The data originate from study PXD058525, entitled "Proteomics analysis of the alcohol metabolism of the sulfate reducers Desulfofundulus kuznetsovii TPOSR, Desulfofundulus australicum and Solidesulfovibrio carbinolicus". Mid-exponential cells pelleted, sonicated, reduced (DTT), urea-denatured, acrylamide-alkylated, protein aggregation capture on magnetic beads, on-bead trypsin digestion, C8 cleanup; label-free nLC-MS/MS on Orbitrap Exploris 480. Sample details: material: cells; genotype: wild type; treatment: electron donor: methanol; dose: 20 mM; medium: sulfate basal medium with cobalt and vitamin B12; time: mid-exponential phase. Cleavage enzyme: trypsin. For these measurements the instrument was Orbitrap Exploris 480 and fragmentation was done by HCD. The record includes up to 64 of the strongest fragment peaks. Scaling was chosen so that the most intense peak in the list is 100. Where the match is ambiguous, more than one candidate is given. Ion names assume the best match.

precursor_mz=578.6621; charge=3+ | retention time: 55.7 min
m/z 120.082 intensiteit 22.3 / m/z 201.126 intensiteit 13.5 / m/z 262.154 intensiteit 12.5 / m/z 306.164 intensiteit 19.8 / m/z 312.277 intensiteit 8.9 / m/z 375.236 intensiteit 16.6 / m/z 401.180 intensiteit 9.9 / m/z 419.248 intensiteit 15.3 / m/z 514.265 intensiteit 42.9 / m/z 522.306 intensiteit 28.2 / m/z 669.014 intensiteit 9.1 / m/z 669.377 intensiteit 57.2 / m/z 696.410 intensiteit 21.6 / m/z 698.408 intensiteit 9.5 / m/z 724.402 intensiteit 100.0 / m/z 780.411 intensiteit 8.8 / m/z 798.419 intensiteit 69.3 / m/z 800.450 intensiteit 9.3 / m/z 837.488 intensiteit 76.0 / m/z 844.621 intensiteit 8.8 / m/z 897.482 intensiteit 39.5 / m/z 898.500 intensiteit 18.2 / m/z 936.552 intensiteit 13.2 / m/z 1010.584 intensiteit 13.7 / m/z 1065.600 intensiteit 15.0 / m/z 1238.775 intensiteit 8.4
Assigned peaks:
- 120.082: Imm-F
- 201.126: int LS
- 262.154: y(2)
- 306.164: b(5)++
- 375.236: y(3)
- 401.180: b(3)
- 419.248: b(7)++
- 514.265: b(4)
- 522.306: y(4)
- 669.377: y(5)
- 696.410: a(6)
- 724.402: b(6)
- 780.411: y(6)-H2O
- 798.419: y(6)
- 837.488: b(7)
- 897.482: y(7)
- 936.552: b(8)
- 1065.600: b(9)
Peptide matches:
- REDIPLLVEFFLSR [99%]
Error: +7.6 ppm
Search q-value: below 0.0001
Source protein: Sigma-54-dependent Fis family transcriptional regulator (C3Y92_00605, A0A4P6HFU7)